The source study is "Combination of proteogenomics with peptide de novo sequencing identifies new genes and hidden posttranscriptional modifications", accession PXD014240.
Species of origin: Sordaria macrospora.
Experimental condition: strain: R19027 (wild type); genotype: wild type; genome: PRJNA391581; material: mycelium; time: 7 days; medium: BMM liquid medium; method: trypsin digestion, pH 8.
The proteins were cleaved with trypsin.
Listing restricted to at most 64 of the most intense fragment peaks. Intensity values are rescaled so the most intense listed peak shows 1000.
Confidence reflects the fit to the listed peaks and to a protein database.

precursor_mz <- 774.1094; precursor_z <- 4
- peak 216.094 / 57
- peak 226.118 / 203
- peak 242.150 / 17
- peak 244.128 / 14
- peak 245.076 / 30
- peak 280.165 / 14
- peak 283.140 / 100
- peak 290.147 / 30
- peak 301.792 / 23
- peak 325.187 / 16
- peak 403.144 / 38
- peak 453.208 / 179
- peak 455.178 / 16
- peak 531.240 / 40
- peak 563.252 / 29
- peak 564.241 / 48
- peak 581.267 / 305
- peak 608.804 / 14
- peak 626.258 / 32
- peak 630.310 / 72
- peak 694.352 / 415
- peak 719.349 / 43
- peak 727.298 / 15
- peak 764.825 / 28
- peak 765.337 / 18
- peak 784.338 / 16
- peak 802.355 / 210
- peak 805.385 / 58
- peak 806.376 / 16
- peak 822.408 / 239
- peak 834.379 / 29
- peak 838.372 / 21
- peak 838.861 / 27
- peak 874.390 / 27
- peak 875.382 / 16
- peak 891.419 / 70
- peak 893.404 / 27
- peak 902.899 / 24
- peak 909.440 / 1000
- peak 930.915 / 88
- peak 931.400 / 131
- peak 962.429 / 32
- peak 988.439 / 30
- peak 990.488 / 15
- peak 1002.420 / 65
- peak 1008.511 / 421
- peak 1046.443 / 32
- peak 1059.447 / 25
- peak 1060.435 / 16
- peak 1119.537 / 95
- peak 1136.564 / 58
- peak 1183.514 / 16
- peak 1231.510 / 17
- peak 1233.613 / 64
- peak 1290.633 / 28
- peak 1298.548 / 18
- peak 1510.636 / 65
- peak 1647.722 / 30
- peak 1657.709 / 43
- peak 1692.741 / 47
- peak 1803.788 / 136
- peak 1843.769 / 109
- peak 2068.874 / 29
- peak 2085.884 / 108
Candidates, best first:
#1 ASEN(+0.98)KVGDPFHDETFQGPQVSQLQYDR (fairly high)
Modifications: deamidation on N4; Precursor mass error: -0.9 ppm; Cleavages seen: 17 of 26; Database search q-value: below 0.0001
Fragment ions: 226.12 = int. PQ, 242.15 = int. QL, 244.13 = int. N(+0.98)K, 245.08 = int. EN(+0.98), 283.14 = int. QGP, 290.15 = y2, 325.19 = int. PQV, 403.14 = b4, 453.21 = y3, 531.24 = b5, 563.25 = y4-H2O, 564.24 = y4-NH3, 581.27 = y4, 608.80 = y10-NH3++, 626.26 = int. PFHDE, 630.31 = b6, 694.35 = y5, 727.30 = int. PFHDET, 764.83 = b14++, 784.34 = b8-H2O, 802.36 = b8, 805.39 = y6-NH3, 822.41 = y6, 838.37 = b15++, 891.42 = y7-H2O, 893.40 = b16-H2O++, 909.44 = y7, 930.92 = b17++, 990.49 = y8-H2O, 1008.51 = y8, 1119.54 = y9-NH3, 1136.56 = y9, 1233.61 = y10, 1290.63 = y11, 1298.55 = b12, 1510.64 = b14-H2O, 1657.71 = b15-H2O, 1803.79 = b16, 1843.77 = b17-NH3, 2068.87 = b19-NH3, 2085.88 = b19